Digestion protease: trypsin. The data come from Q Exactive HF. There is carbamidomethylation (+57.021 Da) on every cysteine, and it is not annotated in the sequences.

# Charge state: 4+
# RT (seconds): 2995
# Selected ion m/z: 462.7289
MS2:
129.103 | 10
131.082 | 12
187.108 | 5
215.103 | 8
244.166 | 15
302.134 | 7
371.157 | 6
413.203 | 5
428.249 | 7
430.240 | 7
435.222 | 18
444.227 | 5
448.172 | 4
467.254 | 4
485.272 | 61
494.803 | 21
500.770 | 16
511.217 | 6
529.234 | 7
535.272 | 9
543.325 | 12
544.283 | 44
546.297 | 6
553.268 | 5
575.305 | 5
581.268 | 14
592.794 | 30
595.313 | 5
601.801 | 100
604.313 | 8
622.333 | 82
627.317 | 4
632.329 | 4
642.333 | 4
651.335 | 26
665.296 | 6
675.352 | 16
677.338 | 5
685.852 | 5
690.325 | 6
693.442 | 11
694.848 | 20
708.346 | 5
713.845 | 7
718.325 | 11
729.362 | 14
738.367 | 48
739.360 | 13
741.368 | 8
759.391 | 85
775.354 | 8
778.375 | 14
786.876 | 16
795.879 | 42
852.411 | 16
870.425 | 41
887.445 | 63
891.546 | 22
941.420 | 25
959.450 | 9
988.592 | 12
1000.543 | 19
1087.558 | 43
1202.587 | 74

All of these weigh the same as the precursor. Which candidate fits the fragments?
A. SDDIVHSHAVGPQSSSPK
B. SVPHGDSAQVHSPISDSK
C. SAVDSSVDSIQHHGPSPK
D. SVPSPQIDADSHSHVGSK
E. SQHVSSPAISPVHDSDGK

C, SAVDSSVDSIQHHGPSPK.

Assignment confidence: 0.99
Fragment matches:
244.166  y2
428.249  y4
485.272  y5
622.333  y6
759.391  y7
887.445  y8
444.227  y8^2
1000.543  y9
500.770  y9^2
1087.558  y10
544.283  y10^2
1202.587  y11
601.801  y11^2
651.335  y12^2
694.848  y13^2
738.367  y14^2
795.879  y15^2
129.103  y1-H2O
467.254  y5-H2O
604.313  y6-H2O
741.368  y7-H2O
870.425  y8-NH3
435.222  y8-H2O^2
535.272  y10-H2O^2
592.794  y11-H2O^2
642.333  y12-H2O^2
685.852  y13-H2O^2
729.362  y14-H2O^2
786.876  y15-H2O^2
529.234  b6-H2O
131.082  a2
187.108  SV internal
215.103  VD internal
302.134  VDS internal